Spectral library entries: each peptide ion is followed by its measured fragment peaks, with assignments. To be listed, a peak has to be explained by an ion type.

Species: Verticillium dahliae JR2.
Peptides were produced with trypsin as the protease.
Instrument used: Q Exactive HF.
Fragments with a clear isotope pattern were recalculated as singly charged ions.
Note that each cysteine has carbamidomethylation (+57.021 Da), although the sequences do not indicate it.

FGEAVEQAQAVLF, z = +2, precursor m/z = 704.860
101.07/7 = imm Q;
102.06/5 = imm E;
120.08/100 = imm F;
143.12/17 = int(AV-CO);
166.09/61 = y1;
169.06/4 = int(GE-H2O);
171.11/15 = int(AV);
185.17/18 = int(VL-CO);
187.07/31 = int(GE);
200.10/26 = int(QA);
201.09/11 = int(EA);
205.10/15 = b2;
213.16/16 = int(VL);
229.12/5 = int(VE);
240.10/6 = int(EQ-H2O);
258.11/24 = int(EQ);
271.14/4 = int(AQA);
279.17/93 = y2;
282.14/15 = int(EAV-H2O);
299.17/5 = int(QAV);
300.15/13 = int(EAV);
328.16/12 = int(QAQ);
334.14/18 = b3;
357.18/5 = int(VEQ);
405.18/26 = b4;
457.21/4 = int(EQAQ);
486.23/5 = b5-H2O;
504.24/24 = b5;
615.27/5 = b6-H2O;
633.28/6 = b6;
761.35/12 = b7;
832.38/17 = b8;
960.45/11 = b9;
1014.45/4 = b10-NH3;
1031.48/31 = b10
Reliability: 99%